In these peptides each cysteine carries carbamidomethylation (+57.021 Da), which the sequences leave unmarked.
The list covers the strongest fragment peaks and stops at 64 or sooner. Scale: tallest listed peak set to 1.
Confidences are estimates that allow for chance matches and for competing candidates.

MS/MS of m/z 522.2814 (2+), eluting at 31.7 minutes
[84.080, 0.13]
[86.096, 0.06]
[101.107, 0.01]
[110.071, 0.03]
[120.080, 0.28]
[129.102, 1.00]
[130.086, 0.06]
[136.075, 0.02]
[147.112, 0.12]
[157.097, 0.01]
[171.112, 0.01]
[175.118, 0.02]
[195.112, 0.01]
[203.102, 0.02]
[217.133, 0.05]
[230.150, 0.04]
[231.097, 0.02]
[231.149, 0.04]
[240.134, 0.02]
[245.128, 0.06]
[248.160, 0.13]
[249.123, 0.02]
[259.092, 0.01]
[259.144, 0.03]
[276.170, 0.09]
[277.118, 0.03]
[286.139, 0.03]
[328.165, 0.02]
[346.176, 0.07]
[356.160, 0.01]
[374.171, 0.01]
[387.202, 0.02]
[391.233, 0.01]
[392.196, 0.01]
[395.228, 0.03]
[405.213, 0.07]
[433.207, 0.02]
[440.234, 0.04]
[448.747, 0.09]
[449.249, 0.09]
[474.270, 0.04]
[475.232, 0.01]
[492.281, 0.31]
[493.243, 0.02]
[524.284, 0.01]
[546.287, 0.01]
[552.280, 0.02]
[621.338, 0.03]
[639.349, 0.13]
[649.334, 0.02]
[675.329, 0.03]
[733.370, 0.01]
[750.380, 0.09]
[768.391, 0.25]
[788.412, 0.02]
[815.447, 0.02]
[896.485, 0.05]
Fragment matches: 84.080: imm K-NH3, 101.107: imm K, 120.080: imm F, 129.102: y1-H2O, 130.086: y1-NH3, 147.112: y1, 217.133: int. FP-CO, 230.150: y2-H2O, 245.128: int. FP, 248.160: y2, 249.123: int. FT, 259.144: b2-NH3, 276.170: b2, 277.118: int. EF, 328.165: int. PFT-H2O, 346.176: int. PFT, 356.160: int. EFP-H2O, 374.171: int. EFP, 387.202: b3-H2O, 392.196: int. FPF, 395.228: y3, 405.213: b3, 440.234: y7-NH3²⁺, 448.747: y7²⁺, 449.249: y7²⁺ iso1, 474.270: y4-H2O, 492.281: y4, 493.243: int. FPFT, 524.284: a4, 552.280: b4, 621.338: y5-H2O, 639.349: y5, 649.334: b5, 750.380: y6-H2O, 768.391: y6, 896.485: y7
Rank 1: FKEFPFTK
ID confidence: 0.99
PTMs: none; Chemical formula: C53H74N10O12; Calculated mass: 1042.5488 Da; Precursor error: -0.5 ppm; Explained intensity: 89%; Neutral mass: 1042.548 Da; Specificity: one end was not made by the enzyme

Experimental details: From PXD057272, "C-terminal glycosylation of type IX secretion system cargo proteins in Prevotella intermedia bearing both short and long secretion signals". This one is from Prevotella intermedia ATCC 25611 = DSM 20706. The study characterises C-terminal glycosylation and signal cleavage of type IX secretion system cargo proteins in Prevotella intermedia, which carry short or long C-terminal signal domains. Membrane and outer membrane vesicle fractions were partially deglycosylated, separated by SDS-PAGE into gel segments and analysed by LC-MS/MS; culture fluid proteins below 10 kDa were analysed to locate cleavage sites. The protease used was trypsin. Acquired on Orbitrap Fusion Lumos.